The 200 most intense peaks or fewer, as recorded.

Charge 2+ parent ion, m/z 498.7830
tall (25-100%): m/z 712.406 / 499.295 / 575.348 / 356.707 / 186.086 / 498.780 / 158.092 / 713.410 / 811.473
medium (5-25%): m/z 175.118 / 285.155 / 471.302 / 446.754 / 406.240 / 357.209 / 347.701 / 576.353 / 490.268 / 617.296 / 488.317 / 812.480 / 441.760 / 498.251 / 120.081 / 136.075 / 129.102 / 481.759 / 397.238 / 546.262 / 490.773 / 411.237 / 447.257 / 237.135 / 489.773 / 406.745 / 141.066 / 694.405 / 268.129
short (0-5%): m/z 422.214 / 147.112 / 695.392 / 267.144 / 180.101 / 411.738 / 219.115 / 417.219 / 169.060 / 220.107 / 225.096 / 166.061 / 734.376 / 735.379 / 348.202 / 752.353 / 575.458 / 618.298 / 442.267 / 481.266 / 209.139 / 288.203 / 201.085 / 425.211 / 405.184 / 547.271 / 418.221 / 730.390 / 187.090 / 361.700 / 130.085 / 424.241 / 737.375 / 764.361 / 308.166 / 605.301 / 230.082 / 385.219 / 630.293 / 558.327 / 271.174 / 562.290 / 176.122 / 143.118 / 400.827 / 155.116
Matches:
1) NAVHSSLLR, secure, 99%
Modified residues: none; Chemical formula: C42H73N15O13; Monoisotopic mass: 995.5512 Da; Error: +0.2 ppm; Share of listed intensity explained: 68%; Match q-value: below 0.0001; Protein match: Cell death abnormality protein 12 (ced-12, Q8STE5); Species: Caenorhabditis elegans; Neutral mass: 995.551 Da; Order not shown by the fragments: S6-L7
Peak annotations: 158.092 [a2] | 169.060 [b2-NH3] | 175.118 [y1] | 176.122 [y1 iso1] | 186.086 [b2] | 187.090 [b2 iso1] | 209.139 [internal VH-CO] | 225.096 [internal HS] | 237.135 [internal VH] | 267.144 [b3-H2O] | 268.129 [b3-NH3] | 271.174 [y2-NH3] | 285.155 [b3] | 288.203 [y2] | 347.701 [y6-H2O++] | 348.202 [y6-H2O++ iso1] | 356.707 [y6++] | 357.209 [y6++ iso1] | 397.238 [y7-H2O++] | 405.184 [b4-NH3] | 406.240 [y7++] | 406.745 [y7++ iso1] | 422.214 [b4] | 425.211 [internal HSSL] | 441.760 [y8++] | 488.317 [y4] | 489.773 [p-H2O++] | 490.268 [p-NH3++] | 490.773 [p-NH3++ iso1] | 498.780 [p++] | 558.327 [y5-NH3] | 575.348 [y5] | 576.353 [y5 iso1] | 712.406 [y6] | 713.410 [y6 iso1] | 811.473 [y7] | 812.480 [y7 iso1]

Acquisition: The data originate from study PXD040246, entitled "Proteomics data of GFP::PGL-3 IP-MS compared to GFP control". Biological source: Caenorhabditis elegans. Recorded for this sample: material: embryos; treatment: heat stress (26 °C); extract: GFP-Trap immunoprecipitation. Digested with trypsin. The instrument was Orbitrap Exploris 480, and the fragmentation method was HCD.